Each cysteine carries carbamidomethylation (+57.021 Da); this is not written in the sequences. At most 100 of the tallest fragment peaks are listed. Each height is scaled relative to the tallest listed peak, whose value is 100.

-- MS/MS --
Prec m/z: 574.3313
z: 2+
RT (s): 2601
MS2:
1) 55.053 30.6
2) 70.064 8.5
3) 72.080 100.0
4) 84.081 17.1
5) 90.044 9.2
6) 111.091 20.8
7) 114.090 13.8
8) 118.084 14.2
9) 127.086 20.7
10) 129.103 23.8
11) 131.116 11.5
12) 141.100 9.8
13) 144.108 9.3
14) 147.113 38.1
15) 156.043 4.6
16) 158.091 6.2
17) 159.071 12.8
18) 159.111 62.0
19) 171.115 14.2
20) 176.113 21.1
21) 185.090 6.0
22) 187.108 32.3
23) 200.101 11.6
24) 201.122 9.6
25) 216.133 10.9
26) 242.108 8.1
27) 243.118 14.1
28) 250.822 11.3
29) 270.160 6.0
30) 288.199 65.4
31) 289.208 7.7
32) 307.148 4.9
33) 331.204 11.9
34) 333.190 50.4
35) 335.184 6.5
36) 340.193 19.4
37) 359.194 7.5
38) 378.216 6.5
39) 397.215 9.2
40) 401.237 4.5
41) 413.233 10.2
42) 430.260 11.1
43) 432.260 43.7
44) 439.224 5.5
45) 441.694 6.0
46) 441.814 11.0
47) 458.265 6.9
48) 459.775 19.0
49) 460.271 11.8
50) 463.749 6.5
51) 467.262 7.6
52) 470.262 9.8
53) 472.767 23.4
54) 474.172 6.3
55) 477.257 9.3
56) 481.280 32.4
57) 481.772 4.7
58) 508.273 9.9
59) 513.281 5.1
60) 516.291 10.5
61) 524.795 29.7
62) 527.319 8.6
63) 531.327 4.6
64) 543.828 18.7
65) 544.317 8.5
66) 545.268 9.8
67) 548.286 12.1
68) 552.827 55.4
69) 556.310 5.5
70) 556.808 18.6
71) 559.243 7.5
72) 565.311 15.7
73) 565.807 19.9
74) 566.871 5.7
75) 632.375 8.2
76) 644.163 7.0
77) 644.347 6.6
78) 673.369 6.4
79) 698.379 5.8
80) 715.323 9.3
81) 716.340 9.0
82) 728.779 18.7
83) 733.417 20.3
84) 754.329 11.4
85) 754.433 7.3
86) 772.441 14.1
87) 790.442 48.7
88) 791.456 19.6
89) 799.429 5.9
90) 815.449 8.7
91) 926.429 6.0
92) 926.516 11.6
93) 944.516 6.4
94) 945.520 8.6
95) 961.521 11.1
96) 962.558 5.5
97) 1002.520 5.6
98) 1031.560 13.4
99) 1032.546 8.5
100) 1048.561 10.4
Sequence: VSK(+43.01)GTTVVWK
Posterior probability: 0.90
Chemical formula: C52H86N14O15; Mass error: +7.3 ppm; Share of listed intensity explained: 45%; Bonds covered: 9 of 9; Protein match: Halocyanin (hcp5, I3R6L9); Location: 236-245; Order taken from the database: none
Matched peaks:
m/z 72.080: immonium V
m/z 84.081: immonium K-NH3
m/z 129.103: y1-H2O
m/z 147.113: y1
m/z 159.111: a2
m/z 187.108: b2
m/z 201.122: int. TV
m/z 333.190: y2
m/z 340.193: b3-H2O
m/z 359.194: int. GTTV
m/z 397.215: b4-H2O
m/z 401.237: int. TTVV
m/z 432.260: y3
m/z 472.767: y8-NH3^2
m/z 481.280: y8^2
m/z 524.795: y9^2
m/z 531.327: y4
m/z 565.311: precursor-H2O^2
m/z 565.807: precursor-NH3^2
m/z 632.375: y5
m/z 698.379: b7-H2O
m/z 733.417: y6
m/z 772.441: y7-H2O
m/z 790.442: y7
m/z 815.449: b8
m/z 944.516: y8-NH3
m/z 1031.560: y9-NH3
m/z 1048.561: y9

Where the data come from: The sample was obtained from Haloferax mediterranei ATCC 33500. Experimental condition: strain: R-4 (ATCC 33500); material: membrane fraction (detergent micelles); genotype: wild type; treatment: anaerobic with 50 mM nitrate (denitrifying); time: 6 days anaerobic incubation; medium: 20% salt water with 0.5% yeast extract; extract: Triton X-100 solubilised membrane proteins; method: reversed-phase peptide LC, positive ESI QTOF, Auto MS/MS. Digested with trypsin. Which fragmentation method? CID.